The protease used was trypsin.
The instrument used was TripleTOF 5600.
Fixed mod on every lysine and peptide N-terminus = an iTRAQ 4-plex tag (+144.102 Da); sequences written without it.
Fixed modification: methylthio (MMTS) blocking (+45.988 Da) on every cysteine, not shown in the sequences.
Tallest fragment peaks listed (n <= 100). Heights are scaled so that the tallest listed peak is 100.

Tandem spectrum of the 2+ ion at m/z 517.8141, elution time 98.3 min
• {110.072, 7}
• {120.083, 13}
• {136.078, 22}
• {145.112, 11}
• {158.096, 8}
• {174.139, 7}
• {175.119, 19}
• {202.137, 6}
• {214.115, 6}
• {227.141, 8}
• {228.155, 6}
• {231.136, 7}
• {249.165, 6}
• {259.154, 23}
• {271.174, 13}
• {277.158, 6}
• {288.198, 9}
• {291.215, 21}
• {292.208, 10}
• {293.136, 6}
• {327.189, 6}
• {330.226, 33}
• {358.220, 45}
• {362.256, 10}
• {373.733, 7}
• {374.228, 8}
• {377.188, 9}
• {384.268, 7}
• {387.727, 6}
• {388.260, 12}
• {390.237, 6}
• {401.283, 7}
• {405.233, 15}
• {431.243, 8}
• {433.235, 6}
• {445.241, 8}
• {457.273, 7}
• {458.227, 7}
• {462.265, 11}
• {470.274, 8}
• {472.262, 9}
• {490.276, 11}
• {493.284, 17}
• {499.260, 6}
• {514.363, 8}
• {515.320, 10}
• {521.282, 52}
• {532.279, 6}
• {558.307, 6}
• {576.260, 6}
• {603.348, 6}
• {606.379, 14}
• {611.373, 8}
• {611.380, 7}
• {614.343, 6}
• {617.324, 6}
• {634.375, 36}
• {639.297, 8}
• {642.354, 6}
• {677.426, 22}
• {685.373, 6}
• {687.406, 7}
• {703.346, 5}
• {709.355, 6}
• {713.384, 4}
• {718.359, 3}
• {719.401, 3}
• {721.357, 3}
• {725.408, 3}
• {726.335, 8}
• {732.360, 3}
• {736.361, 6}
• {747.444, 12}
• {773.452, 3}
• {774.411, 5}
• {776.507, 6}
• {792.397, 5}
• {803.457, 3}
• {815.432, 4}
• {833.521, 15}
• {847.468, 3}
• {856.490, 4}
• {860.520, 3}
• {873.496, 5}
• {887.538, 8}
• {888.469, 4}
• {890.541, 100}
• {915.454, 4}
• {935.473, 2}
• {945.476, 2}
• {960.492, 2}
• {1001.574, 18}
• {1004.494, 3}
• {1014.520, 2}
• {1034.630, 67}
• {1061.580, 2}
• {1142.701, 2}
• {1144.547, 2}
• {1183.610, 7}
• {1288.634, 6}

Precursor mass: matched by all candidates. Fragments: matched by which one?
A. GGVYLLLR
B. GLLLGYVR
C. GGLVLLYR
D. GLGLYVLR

It is A, GGVYLLLR.

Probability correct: 0.90
Fragment assignments: y1+ +R (175.119), y2+ +L (288.198), y3+ +L (401.283), y4+ +L (514.363), y5+ +Y (677.426), y6+ +V (776.507), y7+ +G (833.521), b2+ +GG (259.154), b3+ +V (358.220), b4+ +Y (521.282), b5+ +L (634.375), b6+ +L (747.444), b7+ +L (860.520), y2-NH3+ (271.174), y3-NH3+ (384.268), a1+ (174.139), a3+ (330.226), a4+ (493.284), int(YLL) (390.237), immonium Y (136.078)